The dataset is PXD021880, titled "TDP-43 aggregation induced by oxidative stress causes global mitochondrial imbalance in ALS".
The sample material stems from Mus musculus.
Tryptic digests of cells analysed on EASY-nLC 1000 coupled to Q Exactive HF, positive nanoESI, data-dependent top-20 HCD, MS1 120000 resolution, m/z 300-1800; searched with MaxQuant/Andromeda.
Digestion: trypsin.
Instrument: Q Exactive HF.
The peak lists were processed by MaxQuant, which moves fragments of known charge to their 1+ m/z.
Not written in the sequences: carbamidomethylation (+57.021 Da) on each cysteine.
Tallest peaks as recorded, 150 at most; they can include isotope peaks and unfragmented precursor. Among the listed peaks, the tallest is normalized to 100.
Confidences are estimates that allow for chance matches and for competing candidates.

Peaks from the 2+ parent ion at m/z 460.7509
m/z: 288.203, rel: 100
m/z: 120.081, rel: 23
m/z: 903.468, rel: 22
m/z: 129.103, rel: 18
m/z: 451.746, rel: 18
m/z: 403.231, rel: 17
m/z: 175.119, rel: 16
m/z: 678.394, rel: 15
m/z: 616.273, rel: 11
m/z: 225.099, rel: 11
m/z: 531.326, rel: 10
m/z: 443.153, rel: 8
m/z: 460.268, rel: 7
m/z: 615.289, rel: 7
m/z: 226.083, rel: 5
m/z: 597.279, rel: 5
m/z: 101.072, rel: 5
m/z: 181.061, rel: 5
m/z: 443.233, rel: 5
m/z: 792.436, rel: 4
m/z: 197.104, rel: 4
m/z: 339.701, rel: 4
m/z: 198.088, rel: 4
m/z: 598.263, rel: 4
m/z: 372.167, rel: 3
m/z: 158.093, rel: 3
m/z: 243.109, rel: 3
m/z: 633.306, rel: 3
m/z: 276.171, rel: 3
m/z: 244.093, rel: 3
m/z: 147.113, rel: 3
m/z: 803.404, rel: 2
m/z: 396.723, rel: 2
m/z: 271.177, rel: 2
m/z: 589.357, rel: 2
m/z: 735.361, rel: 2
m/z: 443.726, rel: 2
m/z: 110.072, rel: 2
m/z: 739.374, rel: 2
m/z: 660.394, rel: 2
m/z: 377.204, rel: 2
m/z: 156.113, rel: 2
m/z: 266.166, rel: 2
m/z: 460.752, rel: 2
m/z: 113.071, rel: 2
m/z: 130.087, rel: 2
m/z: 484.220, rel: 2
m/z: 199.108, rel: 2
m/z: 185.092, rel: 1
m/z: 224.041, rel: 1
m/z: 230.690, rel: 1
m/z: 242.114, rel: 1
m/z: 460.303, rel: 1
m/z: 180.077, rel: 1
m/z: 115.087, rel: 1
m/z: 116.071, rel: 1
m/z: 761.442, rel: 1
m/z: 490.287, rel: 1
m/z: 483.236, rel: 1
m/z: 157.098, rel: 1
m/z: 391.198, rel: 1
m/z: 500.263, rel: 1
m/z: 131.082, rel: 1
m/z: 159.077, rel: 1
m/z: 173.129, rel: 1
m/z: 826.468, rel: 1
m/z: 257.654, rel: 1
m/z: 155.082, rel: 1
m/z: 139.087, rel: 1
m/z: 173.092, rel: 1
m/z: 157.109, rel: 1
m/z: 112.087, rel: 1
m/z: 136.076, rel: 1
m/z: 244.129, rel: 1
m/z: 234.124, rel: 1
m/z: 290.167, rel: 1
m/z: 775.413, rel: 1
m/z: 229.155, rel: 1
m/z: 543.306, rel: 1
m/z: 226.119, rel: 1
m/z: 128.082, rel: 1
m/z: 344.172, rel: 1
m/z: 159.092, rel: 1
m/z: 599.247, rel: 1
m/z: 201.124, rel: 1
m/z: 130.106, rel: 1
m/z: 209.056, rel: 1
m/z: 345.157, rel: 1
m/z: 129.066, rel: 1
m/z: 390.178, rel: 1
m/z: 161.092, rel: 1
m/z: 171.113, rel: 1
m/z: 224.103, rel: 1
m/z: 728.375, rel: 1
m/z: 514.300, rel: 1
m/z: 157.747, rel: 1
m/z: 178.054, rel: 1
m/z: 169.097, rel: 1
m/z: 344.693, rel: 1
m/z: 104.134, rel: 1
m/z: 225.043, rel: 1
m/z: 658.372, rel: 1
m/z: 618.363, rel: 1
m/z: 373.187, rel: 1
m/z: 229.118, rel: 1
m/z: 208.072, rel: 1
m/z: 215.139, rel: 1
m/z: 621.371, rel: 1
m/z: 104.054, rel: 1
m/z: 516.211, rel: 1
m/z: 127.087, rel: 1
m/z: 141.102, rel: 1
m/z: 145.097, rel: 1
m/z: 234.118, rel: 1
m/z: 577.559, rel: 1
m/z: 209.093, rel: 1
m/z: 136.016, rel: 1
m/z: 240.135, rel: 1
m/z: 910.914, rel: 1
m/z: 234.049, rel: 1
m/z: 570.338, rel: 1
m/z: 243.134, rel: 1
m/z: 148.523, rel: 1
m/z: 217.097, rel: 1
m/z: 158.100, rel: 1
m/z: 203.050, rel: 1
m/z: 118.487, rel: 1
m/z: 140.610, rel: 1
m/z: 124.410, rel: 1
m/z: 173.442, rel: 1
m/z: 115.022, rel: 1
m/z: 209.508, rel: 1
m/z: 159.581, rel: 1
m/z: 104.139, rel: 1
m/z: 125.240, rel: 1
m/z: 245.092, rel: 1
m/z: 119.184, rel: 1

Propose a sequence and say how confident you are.
QNFKDLR
Confidence in the match: very high
Other possibilities: none close

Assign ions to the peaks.
288.203 -> y2 | 120.081 -> immonium F | 451.746 -> precursor-H2O²⁺ | 403.231 -> y3 | 175.119 -> y1 | 678.394 -> y5 | 616.273 -> b5-NH3 | 225.099 -> b2-H2O | 531.326 -> y4 | 615.289 -> b5-H2O | 226.083 -> b2-NH3 | 101.072 -> a1 | 792.436 -> y6 | 339.701 -> y5²⁺ | 372.167 -> b3-H2O | 158.093 -> y1-NH3 | 243.109 -> b2 | 633.306 -> b5 | 276.171 -> internal FK | 396.723 -> y6²⁺ | 271.177 -> y2-NH3 | 266.166 -> y4²⁺ | 460.752 -> precursor²⁺ | 391.198 -> internal FKD | 500.263 -> b4-H2O | 257.654 -> y4-NH3²⁺ | 157.109 -> y1-H2O | 112.087 -> immonium R-NH3 | 244.129 -> internal KD | 775.413 -> y6-NH3 | 201.124 -> internal DL-CO | 390.178 -> b3 | 728.375 -> b6-H2O | 514.300 -> y4-NH3 | 229.118 -> internal DL

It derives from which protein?
Major vault protein (Mvp, Q9EQK5), residues 233 to 239.